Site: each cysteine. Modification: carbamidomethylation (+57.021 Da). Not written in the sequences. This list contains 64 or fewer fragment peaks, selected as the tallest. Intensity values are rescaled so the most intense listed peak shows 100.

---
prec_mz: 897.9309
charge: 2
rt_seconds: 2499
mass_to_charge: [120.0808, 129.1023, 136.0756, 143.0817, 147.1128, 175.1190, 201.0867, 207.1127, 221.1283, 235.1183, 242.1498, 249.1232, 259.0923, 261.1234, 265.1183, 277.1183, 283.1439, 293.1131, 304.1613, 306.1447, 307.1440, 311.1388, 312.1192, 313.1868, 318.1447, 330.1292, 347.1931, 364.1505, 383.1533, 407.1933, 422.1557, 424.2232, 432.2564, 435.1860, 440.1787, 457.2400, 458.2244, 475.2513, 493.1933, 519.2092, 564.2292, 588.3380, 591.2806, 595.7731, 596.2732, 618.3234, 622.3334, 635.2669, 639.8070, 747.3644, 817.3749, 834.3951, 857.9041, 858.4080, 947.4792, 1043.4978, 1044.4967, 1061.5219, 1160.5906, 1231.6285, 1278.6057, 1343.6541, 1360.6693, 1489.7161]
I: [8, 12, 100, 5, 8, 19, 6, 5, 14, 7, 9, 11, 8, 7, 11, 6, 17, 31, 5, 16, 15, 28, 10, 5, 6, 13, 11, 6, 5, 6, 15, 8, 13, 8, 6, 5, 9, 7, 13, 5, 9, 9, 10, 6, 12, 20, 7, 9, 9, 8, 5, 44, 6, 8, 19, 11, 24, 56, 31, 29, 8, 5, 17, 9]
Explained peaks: 175.1190: y1 +R; 304.1613: y2 +E; 432.2564: y3 +K; 618.3234: y5 +GE; 747.3644: y6 +E; 834.3951: y7 +S; 947.4792: y8 +I; 1061.5219: y9 +N; 1160.5906: y10 +V; 1231.6285: y11 +A; 1360.6693: y12 +E; 1489.7161: y13 +E; 143.0817: b2 +AA; 306.1447: b3 +Y; 435.1860: b4 +E; 564.2292: b5 +E; 635.2669: b6 +A; 817.3749: y7-NH3; 1044.4967: y9-NH3; 1343.6541: y12-NH3; 407.1933: a4; 201.0867: internal-EA; 259.0923: internal-EE; 265.1183: internal-YE-CO; 293.1131: internal-YE; 312.1192: internal-EEA-H2O; 330.1292: internal-EEA; 364.1505: internal-AYE; 422.1557: internal-YEE; 493.1933: internal-AYEE; 136.0756: imm Y
Top hit: AAYEEAVNISEGEKER [0.99]
PTMs: none; Elemental formula: C75H119N21O30; Monoisotopic mass: 1793.8432 Da; Precursor mass error: +2.3 ppm; Matched intensity: 66%; Bonds covered: 13 of 15; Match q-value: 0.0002

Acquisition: The sample is from Treponema denticola ATCC 35405. Conditions of this sample: strain: ATCC 35405. The proteins had been digested by trypsin. The experiment used Q Exactive as its mass spectrometer.